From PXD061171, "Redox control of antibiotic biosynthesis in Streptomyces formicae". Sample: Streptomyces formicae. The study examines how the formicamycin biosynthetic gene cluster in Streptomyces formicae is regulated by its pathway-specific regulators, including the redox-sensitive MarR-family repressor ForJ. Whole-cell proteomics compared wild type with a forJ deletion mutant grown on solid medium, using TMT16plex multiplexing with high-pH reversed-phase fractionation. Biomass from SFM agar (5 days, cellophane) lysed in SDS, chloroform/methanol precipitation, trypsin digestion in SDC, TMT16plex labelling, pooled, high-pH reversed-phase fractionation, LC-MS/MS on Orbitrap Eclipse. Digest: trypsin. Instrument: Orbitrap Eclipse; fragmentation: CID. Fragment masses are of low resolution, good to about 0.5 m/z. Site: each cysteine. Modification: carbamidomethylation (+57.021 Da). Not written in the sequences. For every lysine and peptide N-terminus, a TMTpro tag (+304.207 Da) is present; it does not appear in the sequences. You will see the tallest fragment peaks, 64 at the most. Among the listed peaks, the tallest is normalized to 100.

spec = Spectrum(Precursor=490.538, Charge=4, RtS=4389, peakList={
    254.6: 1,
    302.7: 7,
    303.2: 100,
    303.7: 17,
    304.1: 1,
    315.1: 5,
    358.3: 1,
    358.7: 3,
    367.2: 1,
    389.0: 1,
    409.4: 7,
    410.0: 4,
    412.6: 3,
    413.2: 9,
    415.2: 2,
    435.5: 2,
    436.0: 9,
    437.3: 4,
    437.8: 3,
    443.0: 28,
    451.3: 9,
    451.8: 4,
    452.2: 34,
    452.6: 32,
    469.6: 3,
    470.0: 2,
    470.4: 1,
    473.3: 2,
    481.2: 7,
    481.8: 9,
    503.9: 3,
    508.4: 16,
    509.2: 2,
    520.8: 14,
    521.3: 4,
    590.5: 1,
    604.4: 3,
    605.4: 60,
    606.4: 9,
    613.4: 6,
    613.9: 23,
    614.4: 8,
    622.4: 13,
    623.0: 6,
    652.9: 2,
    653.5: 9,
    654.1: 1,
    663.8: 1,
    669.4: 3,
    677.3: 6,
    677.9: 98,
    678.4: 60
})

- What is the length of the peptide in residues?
  12 residues in total.

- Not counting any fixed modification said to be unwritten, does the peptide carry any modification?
  The answer is no.

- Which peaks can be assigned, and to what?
  y1 451.3, y9+++ 452.6, b2-H2O 473.3, y2 508.4, y2 13C 509.2, b7++ 520.8, b3 604.4, y3 605.4, y3 13C 606.4, b8++ 613.9, b9++ 677.9

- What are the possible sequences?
  SVIGHLEWQPGK (prob. 0.99)